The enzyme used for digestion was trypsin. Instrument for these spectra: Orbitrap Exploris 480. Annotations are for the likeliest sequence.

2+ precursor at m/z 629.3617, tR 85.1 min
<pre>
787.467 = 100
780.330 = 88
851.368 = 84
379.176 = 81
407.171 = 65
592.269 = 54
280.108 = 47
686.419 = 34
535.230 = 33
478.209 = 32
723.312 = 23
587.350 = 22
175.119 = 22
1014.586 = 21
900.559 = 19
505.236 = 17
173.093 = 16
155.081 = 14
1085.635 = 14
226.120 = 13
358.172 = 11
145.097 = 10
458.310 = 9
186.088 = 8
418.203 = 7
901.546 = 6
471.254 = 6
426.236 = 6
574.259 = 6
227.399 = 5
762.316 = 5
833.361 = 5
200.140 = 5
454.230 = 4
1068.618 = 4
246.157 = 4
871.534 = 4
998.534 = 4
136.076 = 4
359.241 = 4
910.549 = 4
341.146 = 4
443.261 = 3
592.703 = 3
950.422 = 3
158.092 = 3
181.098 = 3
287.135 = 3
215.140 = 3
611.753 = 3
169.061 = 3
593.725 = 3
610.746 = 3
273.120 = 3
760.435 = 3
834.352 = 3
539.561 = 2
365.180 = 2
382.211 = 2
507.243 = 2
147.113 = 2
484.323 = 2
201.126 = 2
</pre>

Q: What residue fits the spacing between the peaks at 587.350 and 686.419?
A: Observed 99.069, residue mass 99.068, matched to valine (V).

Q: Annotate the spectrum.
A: 175.119 [y(1)] | 246.157 [y(2)] | 359.241 [y(3)] | 458.310 [y(4)] | 587.350 [y(5)] | 686.419 [y(6)] | 787.467 [y(7)] | 900.559 [y(8)] | 1014.586 [y(9)] | 1085.635 [y(10)] | 173.093 [b(2)] | 358.172 [b(4)] | 471.254 [b(5)] | 158.092 [y(1)-NH3] | 1068.618 [y(10)-NH3] | 155.081 [b(2)-H2O] | 226.120 [b(3)-H2O] | 341.146 [b(4)-NH3] | 454.230 [b(5)-NH3] | 145.097 [a(2)] | 443.261 [a(5)] | 287.135 [int(TAN)]

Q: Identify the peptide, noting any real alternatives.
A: ATANITVEVIAR
Match probability: 99%

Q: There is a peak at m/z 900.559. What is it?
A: Ion: y(8). m/z: 900.559. Corresponds to the last 8 residues (ITVEVIAR), charge 1+.

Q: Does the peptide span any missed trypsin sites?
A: No missed cleavages.